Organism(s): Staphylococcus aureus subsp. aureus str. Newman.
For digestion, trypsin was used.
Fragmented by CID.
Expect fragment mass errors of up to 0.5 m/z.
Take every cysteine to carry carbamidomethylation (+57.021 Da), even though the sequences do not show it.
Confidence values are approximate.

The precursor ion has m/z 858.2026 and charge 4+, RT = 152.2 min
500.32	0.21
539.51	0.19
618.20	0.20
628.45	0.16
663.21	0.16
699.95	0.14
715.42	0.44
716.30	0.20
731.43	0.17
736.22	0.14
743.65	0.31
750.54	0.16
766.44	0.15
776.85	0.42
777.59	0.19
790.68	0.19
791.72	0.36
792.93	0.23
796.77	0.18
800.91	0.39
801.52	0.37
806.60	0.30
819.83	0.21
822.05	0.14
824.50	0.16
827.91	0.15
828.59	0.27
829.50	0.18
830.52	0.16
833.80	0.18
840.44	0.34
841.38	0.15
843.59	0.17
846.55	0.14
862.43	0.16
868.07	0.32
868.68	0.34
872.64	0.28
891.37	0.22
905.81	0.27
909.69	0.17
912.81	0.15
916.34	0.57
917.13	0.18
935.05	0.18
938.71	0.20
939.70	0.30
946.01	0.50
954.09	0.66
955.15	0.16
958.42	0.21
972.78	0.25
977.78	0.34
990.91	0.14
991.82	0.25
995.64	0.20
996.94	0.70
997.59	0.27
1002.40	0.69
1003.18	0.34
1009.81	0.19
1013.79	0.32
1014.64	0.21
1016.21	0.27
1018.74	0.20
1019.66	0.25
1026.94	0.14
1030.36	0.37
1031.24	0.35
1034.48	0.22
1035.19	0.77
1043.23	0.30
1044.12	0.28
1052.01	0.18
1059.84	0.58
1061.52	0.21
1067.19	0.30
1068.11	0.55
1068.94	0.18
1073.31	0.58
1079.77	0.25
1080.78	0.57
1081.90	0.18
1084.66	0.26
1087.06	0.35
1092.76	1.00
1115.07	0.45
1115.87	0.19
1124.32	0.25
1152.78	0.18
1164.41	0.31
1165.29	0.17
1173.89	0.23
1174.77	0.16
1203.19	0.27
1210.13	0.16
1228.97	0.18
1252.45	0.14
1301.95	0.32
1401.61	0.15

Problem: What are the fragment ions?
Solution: y4 500.32 | y5 628.45 | y6 715.42 | y7 828.59 | y10 1084.66 | b16 2+ 872.64 | b17 2+ 946.01 | b18 2+ 1002.40 | b20 2+ 1080.78 | b21 2+ 1124.32 | b22 2+ 1173.89 | b25 2+ 1301.95 | b30 3+ 1059.84 | b31 3+ 1092.76 | b28 3+ or y19-H2O 2+ 977.78 | y6 isotope 716.30 | y7 isotope 829.50

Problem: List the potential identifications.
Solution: DK[Label:13C(6)15N(2)]IEGSLEEVVK[Label:13C(6)15N(2)]DADVFIGVSVANALSQDMVK[Label:13C(6)15N(2)] [very high, 99%]

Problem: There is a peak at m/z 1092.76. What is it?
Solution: m/z 1092.76 is identified as b31 3+, representing the first 31 residues (DKIEGSLEEVVKDADVFIGVSVANALSQDMV), charge 3+.

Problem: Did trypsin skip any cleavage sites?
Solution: None.